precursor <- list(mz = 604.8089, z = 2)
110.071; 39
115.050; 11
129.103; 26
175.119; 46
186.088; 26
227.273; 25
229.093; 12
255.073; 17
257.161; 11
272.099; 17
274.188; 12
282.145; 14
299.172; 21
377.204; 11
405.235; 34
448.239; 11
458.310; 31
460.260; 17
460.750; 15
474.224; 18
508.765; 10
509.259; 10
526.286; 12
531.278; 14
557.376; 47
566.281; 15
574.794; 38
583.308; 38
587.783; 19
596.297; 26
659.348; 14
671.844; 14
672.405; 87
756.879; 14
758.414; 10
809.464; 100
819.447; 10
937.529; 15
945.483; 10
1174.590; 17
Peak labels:
m/z 175.119: y1 +R
m/z 274.188: y2 +V
m/z 458.310: y4 +AI
m/z 557.376: y5 +V
m/z 672.405: y6 +D
m/z 809.464: y7 +H
m/z 405.235: y7^2
m/z 937.529: y8 +Q
m/z 526.286: y9^2 +N
m/z 272.099: b2 +[+43.0058]-NN
m/z 257.161: y2-17
m/z 460.260: y8-18^2
m/z 460.750: y8-17^2
m/z 255.073: b2-17
m/z 596.297: precursor-17^2
m/z 110.071: imm(H)
Leading candidate: [+43.0058]-NNQHDVAIVR
How sure: 85%
Could also be: another sequence or form, 15%
Formula: C49H81N19O17; Monoisotopic mass: 1207.6058 Da; Precursor error: -2.1 ppm; Intensity explained: 56%; Cleavages seen: 8 of 9; Observed mass: 1207.603 Da; Order taken from the database: A7-I8

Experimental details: The proteins had been digested by trypsin. Method used for fragmentation: HCD.